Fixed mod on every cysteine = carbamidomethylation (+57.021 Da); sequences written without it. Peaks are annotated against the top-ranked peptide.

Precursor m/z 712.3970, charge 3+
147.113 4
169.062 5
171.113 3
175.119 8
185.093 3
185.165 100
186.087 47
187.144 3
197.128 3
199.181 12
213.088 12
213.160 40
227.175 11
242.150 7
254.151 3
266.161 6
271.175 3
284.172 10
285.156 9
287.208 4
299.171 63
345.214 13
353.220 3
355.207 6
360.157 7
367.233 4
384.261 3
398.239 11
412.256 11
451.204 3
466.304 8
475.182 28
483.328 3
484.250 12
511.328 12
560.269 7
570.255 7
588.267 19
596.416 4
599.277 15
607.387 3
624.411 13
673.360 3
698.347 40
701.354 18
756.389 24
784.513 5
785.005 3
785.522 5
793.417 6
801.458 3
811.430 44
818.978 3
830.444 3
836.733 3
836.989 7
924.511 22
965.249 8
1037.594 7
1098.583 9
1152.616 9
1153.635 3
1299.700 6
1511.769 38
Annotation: 147.113 y1, 284.172 y2, 355.207 y3, 484.250 y4, 599.277 y5, 698.347 y6, 811.430 y7, 924.511 y8, 1037.594 y9, 1152.616 y10, 1299.700 y11, 1511.769 y13, 756.389 y13^2, 213.160 b2, 398.239 b4, 511.328 b5, 624.411 b6, 1098.583 b10, 266.161 y2-H2O, 793.417 y7-H2O, 607.387 b6-NH3, 185.165 a2, 483.328 a5, 596.416 a6, 185.093 internal-PD-CO, 186.087 internal-GQ, 199.181 internal-LI-CO, 213.088 internal-PD, 227.175 internal-LI, 242.150 internal-QL, 285.156 internal-VGQ, 299.171 internal-GQL, 360.157 internal-PDF, 412.256 internal-GQLI, 475.182 internal-PDFD, 588.267 internal-PDFDL, 701.354 internal-PDFDLL
Candidate: LVGQLIPDFDLLIVDEAHK
Estimated confidence: 0.99
Modifications: none | Theoretical neutral mass: 2134.1674 Da | Precursor error: +0.8 ppm | Matched intensity: 85% | Bonds covered: 15 of 18 | Protein: Helicase (MXAN_4279, Q1D4G9) | Protein positions: 263-281 | Order not fixed by the main ion series: L1-V2, G3-Q4, P7-D8

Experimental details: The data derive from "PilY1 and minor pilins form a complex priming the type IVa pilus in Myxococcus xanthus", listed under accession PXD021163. The origin of the sample is Myxococcus xanthus DK 1622. The sample: strain: DK1622 derivative. The protease here was trypsin. Which instrument? Q Exactive.